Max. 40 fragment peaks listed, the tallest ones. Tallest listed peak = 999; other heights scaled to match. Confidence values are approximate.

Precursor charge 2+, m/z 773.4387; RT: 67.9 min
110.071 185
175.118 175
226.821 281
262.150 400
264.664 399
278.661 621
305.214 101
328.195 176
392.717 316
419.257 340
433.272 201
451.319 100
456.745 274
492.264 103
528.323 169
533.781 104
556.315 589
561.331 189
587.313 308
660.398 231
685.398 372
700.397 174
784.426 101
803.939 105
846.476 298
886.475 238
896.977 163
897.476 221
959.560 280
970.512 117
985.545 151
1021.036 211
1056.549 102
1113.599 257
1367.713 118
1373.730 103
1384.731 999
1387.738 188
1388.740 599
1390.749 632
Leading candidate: [+304.2071]-QQVWLPVESR, near certain
Precursor error: -0.5 ppm
Bond coverage: 7 of 9
Assigned peaks:
175.12 y1
262.15 y2
587.31 y5
700.40 y6
886.48 y7
985.55 y8
1113.60 y9
433.27 b1
561.33 b2
660.40 b3
846.48 b4
959.56 b5
305.21 whole tag
Looks chimeric with: [+304.2071]-GGHVEQATFWTGLRPM[+15.9949]TPDGTPVVGR, 4+, precursor 772.40. Ions: b2 419.26, b3 556.32, y7 685.40, b5 784.43, y9 897.48

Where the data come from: For digestion, trypsin was used. What were the spectra measured on? Orbitrap Fusion Lumos.